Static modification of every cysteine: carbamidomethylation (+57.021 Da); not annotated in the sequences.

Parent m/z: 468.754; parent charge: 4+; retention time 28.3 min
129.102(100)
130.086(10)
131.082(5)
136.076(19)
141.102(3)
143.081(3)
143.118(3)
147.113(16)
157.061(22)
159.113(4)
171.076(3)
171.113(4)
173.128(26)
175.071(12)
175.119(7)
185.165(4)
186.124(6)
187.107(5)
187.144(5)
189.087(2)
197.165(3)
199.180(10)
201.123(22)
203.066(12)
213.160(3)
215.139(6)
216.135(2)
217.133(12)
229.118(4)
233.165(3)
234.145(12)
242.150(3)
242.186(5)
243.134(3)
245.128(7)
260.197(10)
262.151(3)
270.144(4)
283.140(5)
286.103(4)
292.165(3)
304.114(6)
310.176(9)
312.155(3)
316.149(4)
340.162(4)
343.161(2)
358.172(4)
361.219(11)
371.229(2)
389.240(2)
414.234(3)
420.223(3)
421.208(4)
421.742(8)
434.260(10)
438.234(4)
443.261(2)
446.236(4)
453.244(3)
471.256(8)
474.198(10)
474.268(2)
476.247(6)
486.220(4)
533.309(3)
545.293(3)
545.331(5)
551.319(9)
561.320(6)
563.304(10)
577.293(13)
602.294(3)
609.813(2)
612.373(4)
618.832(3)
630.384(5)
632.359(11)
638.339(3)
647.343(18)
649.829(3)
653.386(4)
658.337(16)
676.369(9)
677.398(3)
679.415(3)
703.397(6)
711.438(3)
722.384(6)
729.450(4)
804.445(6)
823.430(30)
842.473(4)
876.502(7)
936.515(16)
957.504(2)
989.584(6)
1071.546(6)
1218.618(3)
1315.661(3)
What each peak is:
147.113,y1
310.176,y2
438.234,y3
551.319,y4
679.415,y5
842.473,y6
421.742,y6++
957.504,y7
1071.546,y8
1218.618,y9
609.813,y9++
1315.661,y10
658.337,y10++
722.384,y11++
203.066,b2
316.149,b3
129.102,y1-H2O
130.086,y1-NH3
292.165,y2-H2O
420.223,y3-H2O
421.208,y3-NH3
533.309,y4-H2O
649.829,y10-NH3++
175.071,a2
474.198,internal PFND
136.076,imm(Y)
Candidate: SDIIKPFNDYKIQYK
Conf.: confident, 99%
Other candidates: none
Formula: C88H134N20O25; Backbone bonds with an ion: 13 of 14; Protein: Exported protein, putative phage protein (VSAL_I1922, B6EGM7); Neutral mass: 1870.987 Da; Order not fixed by the main ion series: S1-D2

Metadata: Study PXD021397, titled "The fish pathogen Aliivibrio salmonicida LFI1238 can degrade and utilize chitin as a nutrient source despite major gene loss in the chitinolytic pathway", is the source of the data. The biological source of the sample is Aliivibrio salmonicida LFI1238. Sample details: strain: LFI1238; medium: minimal medium with 1% beta-chitin as sole carbon source; time: mid-exponential phase. Digestion protease: trypsin. Data were collected with HCD fragmentation on Q Exactive.